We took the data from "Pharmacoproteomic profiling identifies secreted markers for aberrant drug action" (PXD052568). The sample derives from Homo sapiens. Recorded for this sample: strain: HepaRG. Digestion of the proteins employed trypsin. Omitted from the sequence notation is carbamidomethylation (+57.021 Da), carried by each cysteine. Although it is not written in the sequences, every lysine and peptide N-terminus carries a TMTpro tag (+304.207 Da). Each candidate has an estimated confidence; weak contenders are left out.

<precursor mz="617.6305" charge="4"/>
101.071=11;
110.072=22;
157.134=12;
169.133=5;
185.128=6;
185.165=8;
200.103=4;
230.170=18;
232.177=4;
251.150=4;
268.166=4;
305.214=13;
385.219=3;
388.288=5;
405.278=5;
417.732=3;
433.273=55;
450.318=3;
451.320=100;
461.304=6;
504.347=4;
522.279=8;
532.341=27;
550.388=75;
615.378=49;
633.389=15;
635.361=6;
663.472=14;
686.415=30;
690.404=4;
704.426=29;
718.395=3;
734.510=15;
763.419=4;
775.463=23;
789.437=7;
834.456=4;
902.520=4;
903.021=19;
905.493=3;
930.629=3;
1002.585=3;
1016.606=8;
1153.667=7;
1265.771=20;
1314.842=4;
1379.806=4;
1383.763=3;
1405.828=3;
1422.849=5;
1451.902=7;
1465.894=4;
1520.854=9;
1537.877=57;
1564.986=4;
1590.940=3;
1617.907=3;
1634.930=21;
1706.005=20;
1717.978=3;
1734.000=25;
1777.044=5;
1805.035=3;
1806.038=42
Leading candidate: QVTAAQLHLRDPVAIVK (99%)
Formula: C99[13C]14H193N27[15N]4O29
Theoretical neutral mass: 2466.4932 Da
Precursor mass error: -0.1 ppm
Share of listed intensity explained: 81%
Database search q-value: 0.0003
From protein: Large ribosomal subunit protein uL13m (MRPL13, Q9BYD1)
Organism: Homo sapiens
Assignments:
101.071  Q immonium
110.072  H immonium
157.134  internal-AI-CO
185.128  internal-AI
200.103  internal-AQ
251.150  internal-LH
268.166  internal-PVA
305.214  intact tag
385.219  internal-LRD
405.278  a1
433.273  b1
451.320  y1
504.347  a2
522.279  internal-HLRD
532.341  b2
550.388  y2
615.378  b3-H2O
633.389  b3
663.472  y3
686.415  b4-H2O
704.426  b4
734.510  y4
775.463  b5
903.021  b14++
930.629  y6
1016.606  b7
1153.667  b8
1314.842  y9
1405.828  b10-NH3
1422.849  b10
1451.902  y10
1520.854  b11-NH3
1537.877  b11
1564.986  y11
1617.907  b12-NH3
1634.930  b12
1706.005  a13
1734.000  b13
1777.044  a14
1805.035  b14